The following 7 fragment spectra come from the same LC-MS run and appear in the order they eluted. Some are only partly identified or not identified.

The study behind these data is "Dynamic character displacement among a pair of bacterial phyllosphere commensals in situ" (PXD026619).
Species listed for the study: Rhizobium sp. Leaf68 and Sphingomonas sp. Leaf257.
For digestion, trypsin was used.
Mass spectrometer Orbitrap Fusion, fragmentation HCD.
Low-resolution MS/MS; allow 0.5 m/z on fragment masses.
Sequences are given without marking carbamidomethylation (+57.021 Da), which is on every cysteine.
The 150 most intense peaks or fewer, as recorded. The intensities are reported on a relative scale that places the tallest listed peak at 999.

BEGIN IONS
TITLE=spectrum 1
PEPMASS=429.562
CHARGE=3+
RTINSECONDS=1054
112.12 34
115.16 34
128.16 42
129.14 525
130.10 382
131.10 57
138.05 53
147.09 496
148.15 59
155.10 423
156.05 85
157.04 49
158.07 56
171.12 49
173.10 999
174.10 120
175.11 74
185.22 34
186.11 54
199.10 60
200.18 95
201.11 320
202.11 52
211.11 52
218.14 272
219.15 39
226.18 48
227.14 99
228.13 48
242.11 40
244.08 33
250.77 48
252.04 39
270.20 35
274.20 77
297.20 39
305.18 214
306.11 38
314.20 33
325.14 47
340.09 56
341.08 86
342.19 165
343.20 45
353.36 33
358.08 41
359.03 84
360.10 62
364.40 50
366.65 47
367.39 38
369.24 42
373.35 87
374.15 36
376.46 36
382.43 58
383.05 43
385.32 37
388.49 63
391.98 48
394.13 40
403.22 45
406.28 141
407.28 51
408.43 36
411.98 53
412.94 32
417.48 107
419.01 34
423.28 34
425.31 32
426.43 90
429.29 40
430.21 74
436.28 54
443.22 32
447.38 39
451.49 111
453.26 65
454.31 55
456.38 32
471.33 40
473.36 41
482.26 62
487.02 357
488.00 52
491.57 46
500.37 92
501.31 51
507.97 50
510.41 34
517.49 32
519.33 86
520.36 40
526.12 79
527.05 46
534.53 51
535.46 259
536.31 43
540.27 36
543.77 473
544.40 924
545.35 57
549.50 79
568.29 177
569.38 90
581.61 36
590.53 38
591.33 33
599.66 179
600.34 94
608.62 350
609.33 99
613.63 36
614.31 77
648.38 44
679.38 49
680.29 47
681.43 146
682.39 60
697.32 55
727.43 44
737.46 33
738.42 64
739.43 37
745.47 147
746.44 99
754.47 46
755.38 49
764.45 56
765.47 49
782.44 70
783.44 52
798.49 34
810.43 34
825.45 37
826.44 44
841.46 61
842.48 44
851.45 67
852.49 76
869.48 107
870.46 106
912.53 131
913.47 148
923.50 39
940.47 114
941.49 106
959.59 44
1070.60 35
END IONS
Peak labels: 147.09 [y1 +K]; 218.14 [y2 +A]; 305.18 [y3 +S]; 406.28 [y4 +T]; 519.33 [y5 +L]; 648.38 [y6 +E]; 745.47 [y7 +P]; 373.35 [y7(2+)]; 451.49 [y8(2+) +R]; 487.02 [y9(2+) +A]; 543.77 [y10(2+) +N]; 608.62 [y11(2+) +E]; 201.11 [b2 +AE]; 535.46 [b10(2+)]; 129.14 [y1-H2O]; 200.18 [y2-H2O]; 173.10 [a2]; 407.28 [y4+i]; 520.36 [y5+i]
Proposed peptide: AENARPELTSAK (99%)

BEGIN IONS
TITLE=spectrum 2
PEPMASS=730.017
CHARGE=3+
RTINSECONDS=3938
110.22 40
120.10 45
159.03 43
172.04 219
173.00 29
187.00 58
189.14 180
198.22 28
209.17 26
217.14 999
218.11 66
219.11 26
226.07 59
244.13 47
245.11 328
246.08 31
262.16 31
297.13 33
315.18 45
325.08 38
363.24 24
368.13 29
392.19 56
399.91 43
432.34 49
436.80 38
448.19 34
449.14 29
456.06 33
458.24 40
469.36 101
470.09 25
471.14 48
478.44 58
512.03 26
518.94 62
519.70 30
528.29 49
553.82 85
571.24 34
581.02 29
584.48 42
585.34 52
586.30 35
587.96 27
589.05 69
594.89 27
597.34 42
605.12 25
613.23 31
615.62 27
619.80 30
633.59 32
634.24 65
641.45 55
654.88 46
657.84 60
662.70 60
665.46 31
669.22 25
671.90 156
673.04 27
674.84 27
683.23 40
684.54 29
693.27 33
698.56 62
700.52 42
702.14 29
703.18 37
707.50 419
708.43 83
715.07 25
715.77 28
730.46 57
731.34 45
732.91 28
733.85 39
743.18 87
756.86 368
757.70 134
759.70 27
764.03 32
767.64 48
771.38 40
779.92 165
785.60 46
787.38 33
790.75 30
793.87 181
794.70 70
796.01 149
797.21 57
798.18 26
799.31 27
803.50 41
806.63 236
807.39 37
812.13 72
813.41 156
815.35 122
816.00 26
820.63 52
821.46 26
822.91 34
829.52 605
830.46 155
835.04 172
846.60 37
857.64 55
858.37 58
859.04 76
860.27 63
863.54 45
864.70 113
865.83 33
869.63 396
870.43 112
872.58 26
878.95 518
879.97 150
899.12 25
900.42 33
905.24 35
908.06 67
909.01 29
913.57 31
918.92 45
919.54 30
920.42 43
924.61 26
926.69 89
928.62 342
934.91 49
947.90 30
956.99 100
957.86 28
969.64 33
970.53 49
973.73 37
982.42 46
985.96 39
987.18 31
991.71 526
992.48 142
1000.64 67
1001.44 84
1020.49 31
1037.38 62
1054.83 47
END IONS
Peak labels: none
Proposed peptide: none found

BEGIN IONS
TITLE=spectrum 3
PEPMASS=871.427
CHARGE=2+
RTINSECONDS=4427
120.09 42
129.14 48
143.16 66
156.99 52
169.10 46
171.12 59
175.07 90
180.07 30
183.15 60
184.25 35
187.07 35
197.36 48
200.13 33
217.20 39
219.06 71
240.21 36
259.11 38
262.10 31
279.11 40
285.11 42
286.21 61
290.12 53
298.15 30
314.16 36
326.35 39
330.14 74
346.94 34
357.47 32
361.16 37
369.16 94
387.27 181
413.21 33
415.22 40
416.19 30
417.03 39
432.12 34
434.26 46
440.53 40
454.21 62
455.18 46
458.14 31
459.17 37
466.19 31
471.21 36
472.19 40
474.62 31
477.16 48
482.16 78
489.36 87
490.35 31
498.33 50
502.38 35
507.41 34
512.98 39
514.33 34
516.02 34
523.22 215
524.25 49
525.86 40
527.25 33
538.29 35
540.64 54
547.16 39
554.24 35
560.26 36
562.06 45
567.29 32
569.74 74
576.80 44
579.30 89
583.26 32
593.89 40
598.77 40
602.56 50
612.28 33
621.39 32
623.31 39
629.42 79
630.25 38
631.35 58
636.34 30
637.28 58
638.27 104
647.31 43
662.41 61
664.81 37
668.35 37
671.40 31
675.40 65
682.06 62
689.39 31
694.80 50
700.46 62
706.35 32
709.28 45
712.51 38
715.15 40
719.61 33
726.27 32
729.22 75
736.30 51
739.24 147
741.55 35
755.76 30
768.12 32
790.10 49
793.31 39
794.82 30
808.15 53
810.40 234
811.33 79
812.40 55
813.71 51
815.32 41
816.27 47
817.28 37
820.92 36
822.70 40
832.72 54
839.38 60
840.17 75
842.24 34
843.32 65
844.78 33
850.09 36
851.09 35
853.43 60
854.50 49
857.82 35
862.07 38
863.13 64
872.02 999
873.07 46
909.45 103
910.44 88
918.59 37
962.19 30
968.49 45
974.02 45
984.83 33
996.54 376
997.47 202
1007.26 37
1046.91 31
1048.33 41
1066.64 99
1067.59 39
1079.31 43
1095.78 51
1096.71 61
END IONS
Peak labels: 175.07 [y1 +R]; 523.22 [y4 +SFN]; 638.27 [y5 +D]; 739.24 [y6 +T]; 810.40 [y7 +A]; 909.45 [y8 +V]; 996.54 [y9 +S]; 171.12 [b2 +GL]; 286.21 [b3 +D]; 387.27 [b4 +T]; 647.31 [b6 +LM[Oxidation]]; 369.16 [b4-H2O]; 143.16 [a2]; 120.09 [imm F]; 524.25 [y4+i]; 811.33 [y7+i]; 997.47 [y9+i]
Proposed peptide: GLDTLM[Oxidation]VSVATDSFNR (99%)

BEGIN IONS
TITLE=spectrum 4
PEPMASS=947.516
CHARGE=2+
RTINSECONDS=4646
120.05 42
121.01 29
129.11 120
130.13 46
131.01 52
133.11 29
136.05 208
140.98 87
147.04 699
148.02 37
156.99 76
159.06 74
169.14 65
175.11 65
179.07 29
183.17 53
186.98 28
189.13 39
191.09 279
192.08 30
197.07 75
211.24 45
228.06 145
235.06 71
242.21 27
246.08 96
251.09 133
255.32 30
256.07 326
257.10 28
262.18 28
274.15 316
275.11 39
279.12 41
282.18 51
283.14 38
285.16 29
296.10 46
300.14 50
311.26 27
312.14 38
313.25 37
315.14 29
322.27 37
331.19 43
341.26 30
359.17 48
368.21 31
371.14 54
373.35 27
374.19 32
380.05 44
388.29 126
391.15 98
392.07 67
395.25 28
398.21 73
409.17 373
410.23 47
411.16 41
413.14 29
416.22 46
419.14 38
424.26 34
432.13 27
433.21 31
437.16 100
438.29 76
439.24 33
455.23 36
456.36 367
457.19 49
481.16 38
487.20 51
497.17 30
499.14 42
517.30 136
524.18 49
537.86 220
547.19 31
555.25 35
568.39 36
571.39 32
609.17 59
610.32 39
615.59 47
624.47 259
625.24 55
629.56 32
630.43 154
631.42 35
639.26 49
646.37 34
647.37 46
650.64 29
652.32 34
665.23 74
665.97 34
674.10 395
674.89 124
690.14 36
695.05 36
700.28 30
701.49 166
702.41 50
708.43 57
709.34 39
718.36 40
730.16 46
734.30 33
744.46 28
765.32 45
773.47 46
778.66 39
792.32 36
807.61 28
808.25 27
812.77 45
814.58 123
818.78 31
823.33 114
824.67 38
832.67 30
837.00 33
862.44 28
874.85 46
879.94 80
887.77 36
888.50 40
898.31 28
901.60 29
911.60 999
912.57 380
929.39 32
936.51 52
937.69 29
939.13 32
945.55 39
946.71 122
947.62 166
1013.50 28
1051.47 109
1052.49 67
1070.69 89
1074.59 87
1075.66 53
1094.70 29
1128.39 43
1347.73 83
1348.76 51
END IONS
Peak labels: none
Proposed peptide: unknown

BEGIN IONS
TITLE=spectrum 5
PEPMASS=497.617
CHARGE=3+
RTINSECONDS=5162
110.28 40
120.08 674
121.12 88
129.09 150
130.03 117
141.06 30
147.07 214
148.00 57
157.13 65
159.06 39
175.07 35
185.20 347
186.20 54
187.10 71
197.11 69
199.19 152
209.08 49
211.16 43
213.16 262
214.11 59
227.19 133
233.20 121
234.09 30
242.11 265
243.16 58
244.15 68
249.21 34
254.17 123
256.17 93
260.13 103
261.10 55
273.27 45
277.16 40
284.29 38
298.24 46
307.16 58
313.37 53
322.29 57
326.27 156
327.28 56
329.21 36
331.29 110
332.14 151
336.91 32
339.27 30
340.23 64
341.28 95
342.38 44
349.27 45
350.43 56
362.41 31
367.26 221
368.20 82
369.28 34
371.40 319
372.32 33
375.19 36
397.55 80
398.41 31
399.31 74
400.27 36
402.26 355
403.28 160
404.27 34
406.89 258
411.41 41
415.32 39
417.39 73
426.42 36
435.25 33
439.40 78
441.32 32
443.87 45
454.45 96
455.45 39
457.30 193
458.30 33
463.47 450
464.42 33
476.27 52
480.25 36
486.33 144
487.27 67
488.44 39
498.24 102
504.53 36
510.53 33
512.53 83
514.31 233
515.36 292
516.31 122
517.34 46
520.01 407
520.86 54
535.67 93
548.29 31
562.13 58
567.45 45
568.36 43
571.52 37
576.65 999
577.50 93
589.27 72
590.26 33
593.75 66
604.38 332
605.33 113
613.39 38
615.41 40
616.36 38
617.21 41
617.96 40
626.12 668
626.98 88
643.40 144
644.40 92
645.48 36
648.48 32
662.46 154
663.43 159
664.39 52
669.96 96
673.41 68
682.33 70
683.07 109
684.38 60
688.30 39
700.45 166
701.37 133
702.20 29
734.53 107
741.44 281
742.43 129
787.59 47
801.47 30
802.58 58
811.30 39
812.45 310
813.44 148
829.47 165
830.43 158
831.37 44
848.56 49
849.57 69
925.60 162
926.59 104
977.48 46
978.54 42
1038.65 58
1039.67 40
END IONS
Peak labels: 147.07 [y1 +K]; 260.13 [y2 +L]; 331.29 [y3 +A]; 402.26 [y4 +A]; 515.36 [y5 +I]; 662.46 [y6 +F]; 848.56 [y8 +GE]; 977.48 [y9 +E]; 254.17 [b2 +RP]; 367.26 [b3 +L]; 514.31 [b4 +F]; 643.40 [b5 +E]; 700.45 [b6 +G]; 829.47 [b7 +E]; 349.27 [b3-H2O]; 339.27 [a3]; 486.33 [a4]; 129.09 [a1 or y1-H2O]; 120.08 [imm F]; 516.31 [y5+i]
Proposed peptide: RPLFEGEFIAALK (99%)

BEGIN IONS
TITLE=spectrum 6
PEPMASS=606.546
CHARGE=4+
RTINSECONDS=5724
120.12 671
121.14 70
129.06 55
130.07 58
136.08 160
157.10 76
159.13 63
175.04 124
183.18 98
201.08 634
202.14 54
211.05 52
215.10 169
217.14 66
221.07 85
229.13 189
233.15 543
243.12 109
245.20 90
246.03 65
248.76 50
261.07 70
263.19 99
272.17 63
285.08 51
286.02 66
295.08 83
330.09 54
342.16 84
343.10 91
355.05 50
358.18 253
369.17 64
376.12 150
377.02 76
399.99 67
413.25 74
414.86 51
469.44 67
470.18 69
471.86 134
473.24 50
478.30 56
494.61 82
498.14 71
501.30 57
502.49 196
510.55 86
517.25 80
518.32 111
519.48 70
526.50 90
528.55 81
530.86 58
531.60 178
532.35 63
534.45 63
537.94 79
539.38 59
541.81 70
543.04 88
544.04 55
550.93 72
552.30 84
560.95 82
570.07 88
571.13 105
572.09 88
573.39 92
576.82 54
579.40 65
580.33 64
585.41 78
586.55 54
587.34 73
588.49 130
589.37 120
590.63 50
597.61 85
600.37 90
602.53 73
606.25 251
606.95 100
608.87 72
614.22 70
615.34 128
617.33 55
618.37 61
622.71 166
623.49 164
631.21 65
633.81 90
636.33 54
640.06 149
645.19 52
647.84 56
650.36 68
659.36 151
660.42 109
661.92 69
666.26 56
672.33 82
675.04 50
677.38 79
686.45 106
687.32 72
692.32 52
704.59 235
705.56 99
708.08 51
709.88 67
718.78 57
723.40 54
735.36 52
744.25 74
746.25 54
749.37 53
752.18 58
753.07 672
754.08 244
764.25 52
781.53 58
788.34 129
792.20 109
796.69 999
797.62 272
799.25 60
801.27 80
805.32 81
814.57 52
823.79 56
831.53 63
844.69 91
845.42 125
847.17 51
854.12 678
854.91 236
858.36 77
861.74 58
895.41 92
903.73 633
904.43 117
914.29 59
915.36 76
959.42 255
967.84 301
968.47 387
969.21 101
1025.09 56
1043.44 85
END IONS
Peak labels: 175.04 [y1 +R]; 272.17 [y2 +P]; 588.49 [y4 +CR]; 704.59 [y10(2+)]; 753.07 [y11(2+) +P]; 796.69 [y12(2+) +S]; 854.12 [y13(2+) +D]; 903.73 [y14(2+) +V]; 967.84 [y15(2+) +E]; 261.07 [b2 +LF]; 376.12 [b3 +D]; 618.37 [b5 +IE]; 633.81 [b11(2+)]; 243.12 [b2-H2O]; 358.18 [b3-H2O]; 600.37 [b5-H2O]; 233.15 [a2]; 120.12 [imm F]; 136.08 [imm Y]; 159.13 [imm W]
Proposed peptide: LFDIEVDSPYSHWFVCRPR (99%)

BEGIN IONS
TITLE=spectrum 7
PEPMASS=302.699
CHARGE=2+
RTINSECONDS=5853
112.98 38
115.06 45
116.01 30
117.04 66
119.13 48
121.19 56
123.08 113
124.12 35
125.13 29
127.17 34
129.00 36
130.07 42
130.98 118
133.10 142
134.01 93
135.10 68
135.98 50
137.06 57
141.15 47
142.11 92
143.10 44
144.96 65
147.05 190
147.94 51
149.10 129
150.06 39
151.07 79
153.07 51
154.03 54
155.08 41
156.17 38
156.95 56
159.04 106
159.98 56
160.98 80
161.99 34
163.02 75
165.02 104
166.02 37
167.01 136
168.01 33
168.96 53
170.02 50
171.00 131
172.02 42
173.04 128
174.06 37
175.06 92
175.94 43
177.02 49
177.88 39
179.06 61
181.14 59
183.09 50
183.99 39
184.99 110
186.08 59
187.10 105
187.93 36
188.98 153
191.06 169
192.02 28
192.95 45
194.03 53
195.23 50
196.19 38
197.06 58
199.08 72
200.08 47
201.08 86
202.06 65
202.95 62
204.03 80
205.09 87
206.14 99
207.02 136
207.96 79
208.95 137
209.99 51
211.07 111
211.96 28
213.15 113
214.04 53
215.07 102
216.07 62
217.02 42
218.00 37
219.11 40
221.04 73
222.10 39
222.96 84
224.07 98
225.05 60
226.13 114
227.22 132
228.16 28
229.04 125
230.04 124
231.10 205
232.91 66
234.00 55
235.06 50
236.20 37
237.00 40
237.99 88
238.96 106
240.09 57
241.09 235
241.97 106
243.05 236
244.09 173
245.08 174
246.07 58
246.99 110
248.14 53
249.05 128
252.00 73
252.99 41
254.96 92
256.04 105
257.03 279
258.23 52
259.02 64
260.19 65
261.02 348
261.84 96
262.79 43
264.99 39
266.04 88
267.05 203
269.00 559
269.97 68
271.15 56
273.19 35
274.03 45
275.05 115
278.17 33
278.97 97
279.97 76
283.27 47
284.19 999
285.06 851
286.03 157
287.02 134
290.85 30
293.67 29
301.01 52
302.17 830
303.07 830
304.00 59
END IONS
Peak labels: none
Proposed peptide: unknown